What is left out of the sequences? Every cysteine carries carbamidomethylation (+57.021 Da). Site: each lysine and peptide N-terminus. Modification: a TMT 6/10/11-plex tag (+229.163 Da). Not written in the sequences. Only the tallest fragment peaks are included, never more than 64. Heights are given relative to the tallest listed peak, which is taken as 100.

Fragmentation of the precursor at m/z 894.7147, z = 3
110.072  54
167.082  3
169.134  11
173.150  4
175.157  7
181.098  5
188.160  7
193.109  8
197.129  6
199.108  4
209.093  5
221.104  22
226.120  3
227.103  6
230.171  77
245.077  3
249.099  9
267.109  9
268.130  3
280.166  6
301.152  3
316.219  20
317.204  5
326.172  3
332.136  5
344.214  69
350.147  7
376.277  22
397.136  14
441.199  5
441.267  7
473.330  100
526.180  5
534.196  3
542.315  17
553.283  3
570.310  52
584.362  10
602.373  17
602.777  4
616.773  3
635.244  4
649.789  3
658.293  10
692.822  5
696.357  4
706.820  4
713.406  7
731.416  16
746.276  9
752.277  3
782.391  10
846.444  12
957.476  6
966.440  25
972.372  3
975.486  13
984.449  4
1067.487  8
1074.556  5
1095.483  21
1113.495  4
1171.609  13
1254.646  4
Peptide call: NPEPDS[Phospho]DEHT[Phospho]PVEDEEPK [firm, 99%]
Calculated mass: 2681.1189 Da
Error: +1.3 ppm
Intensity explained: 79%
Protein match: NF-kappa-B-activating protein (Nkap, Q9D0F4)
Protein positions: 150-167
Taxon: Mus musculus
Marked peaks: 376.277 is y1 | 473.330 is y2 | 602.373 is y3 | 731.416 is y4 | 846.444 is y5 | 975.486 is y6 | 1074.556 is y7 | 1171.609 is y8 | 344.214 is b1 | 441.267 is b2 | 570.310 is b3 | 782.391 is b5 | 584.362 is y3-H2O | 713.406 is y4-H2O | 957.476 is y6-H2O | 1254.646 is y9-H3PO4 | 696.357 is y10-H3PO4^2 | 553.283 is b3-NH3 | 966.440 is b7-H3PO4 | 1095.483 is b8-H3PO4 | 616.773 is b9-H3PO4^2 | 316.219 is a1 | 542.315 is a3 | 169.134 is internal PV-CO | 197.129 is internal PV | 199.108 is internal PE-CO | 209.093 is internal PE-H2O | 227.103 is internal PE | 245.077 is internal DE | 249.099 is internal EH-H2O | 267.109 is internal EH | 326.172 is internal PVE | 441.199 is internal PVED | 110.072 is imm(H) | 230.171 is intact tag

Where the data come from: Sample from Mus musculus.